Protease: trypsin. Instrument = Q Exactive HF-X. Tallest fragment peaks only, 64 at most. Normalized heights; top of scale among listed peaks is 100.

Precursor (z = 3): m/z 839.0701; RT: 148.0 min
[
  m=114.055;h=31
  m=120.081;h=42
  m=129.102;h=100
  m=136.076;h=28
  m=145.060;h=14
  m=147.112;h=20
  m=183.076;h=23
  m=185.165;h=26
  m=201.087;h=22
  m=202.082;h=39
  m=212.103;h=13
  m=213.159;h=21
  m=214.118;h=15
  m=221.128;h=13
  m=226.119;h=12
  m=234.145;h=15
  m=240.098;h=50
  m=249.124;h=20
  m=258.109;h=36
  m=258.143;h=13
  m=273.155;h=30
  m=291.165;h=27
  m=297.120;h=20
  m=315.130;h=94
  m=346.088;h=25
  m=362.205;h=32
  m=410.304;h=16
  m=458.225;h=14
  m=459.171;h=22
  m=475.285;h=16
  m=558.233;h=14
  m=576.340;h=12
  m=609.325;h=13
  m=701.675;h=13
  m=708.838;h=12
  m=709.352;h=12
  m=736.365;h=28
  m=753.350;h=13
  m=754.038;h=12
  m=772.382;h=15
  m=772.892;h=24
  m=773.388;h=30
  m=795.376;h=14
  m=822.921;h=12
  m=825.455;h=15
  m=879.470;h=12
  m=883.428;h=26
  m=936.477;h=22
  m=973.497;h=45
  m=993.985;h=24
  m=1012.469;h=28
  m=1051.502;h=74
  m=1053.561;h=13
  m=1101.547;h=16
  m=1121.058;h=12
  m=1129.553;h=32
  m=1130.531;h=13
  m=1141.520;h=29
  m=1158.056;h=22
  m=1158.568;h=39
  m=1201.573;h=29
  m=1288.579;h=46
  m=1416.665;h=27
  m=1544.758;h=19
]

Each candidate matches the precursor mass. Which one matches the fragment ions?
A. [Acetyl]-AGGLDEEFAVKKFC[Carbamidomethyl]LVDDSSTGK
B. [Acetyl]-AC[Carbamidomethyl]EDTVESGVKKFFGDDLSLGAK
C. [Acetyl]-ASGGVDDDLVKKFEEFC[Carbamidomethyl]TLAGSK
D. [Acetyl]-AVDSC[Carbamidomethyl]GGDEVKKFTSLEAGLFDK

C

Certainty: confident, 99%
Fragment matches:
b1 114.06
F immonium 120.08
y1-H2O 129.10
internal-SG 145.06
y1 147.11
b2-H2O 183.08
internal-LV-CO 185.17
b2 201.09
internal-SGG 202.08
internal-LV 213.16
internal-GGV 214.12
y2 234.15
b3-H2O 240.10
b3 258.11
y3-H2O 273.16
y3 291.17
b4-H2O 297.12
b4 315.13
internal-DDD 346.09
y4 362.21
internal-DDDL 459.17
y5 475.29
y6 576.34
y12^2+ 708.84
y7 736.37
y21^3+ 772.38
y13^2+ 772.89
y13^2+ isotope 773.39
y8 883.43
y16^2+ 936.48
y17^2+ 993.99
y9 1012.47
y18^2+ 1051.50
y20-NH3^2+ 1121.06
y20^2+ 1129.55
y10 1141.52
y21^2+ 1158.06
y22^2+ 1201.57
y11 1288.58
y12 1416.67
y13 1544.76